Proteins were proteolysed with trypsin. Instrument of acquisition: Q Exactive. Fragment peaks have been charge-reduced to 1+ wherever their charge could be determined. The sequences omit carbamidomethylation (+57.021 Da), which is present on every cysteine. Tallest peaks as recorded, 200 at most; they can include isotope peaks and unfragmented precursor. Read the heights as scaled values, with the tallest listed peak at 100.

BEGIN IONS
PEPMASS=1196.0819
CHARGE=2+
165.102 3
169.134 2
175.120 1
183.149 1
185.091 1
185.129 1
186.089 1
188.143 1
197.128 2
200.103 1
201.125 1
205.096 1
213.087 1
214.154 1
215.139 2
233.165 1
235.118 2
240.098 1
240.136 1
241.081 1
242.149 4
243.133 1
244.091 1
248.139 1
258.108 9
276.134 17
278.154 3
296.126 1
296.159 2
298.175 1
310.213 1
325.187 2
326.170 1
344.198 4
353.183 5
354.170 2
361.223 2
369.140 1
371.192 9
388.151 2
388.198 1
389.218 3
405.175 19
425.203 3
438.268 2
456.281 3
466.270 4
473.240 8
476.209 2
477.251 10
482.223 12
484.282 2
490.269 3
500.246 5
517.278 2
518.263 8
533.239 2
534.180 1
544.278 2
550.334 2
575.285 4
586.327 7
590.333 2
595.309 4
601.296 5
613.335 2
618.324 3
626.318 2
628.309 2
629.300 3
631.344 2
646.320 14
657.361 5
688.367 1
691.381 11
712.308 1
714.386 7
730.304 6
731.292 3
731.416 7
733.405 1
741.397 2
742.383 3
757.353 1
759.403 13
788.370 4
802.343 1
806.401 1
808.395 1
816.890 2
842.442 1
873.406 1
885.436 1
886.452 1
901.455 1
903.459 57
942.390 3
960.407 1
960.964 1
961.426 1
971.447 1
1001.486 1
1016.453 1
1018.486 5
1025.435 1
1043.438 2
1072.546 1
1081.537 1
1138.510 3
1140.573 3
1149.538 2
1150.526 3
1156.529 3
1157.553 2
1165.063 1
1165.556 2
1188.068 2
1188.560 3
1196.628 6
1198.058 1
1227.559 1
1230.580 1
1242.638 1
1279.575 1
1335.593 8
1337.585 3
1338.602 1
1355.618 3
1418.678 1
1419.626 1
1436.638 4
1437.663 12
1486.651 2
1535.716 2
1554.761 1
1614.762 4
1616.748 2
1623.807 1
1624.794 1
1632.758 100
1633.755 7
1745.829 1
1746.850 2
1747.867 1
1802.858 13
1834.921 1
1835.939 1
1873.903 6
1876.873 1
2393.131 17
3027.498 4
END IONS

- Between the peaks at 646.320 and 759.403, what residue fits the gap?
  A difference of 113.083 is observed; it matches leucine or isoleucine (L/I), residue mass 113.084.

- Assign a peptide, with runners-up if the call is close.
  FQEIAGLPVTGEMDPDTIAQMK
Estimated confidence: high
Competing matches: none

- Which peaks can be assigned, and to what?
  169.134	internal-PV-CO
185.091	internal-DP-CO
185.129	internal-IA
197.128	internal-PV
200.103	internal-AQ
201.125	internal-VT
213.087	internal-DP
215.139	internal-TI
240.098	internal-QE-H2O
242.149	internal-IAG
243.133	internal-EI
248.139	a2
258.108	internal-QE
276.134	b2
278.154	y2
298.175	internal-PVT
310.213	internal-LPV
353.183	internal-QEI-H2O
371.192	internal-QEI
388.151	b3-NH3
388.198	y3-H2O
405.175	b3
477.251	y4
490.269	a4
500.246	b4-H2O
518.263	b4
590.333	y5
618.324	a6
626.318	internal-PDTIAQ
628.309	b6-H2O
629.300	b6-NH3
646.320	b6
691.381	y6
741.397	b7-H2O
742.383	b7-NH3
759.403	b7
806.401	y7
816.890	y15++
903.459	y8
1018.486	y9
1149.538	y10
1242.638	b12
1335.593	y12
1419.626	y13-NH3
1436.638	y13
1535.716	y14
1614.762	y15-H2O
1632.758	y15
1633.755	y15 isotope
1745.829	y16
1802.858	y17
1873.903	y18

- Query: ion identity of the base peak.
  The peak at m/z 1632.758 is assigned to y15, which represents the last 15 residues (PVTGEMDPDTIAQMK), charge 1+.

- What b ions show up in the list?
  b2, b3, b4, b6, b7 and b12.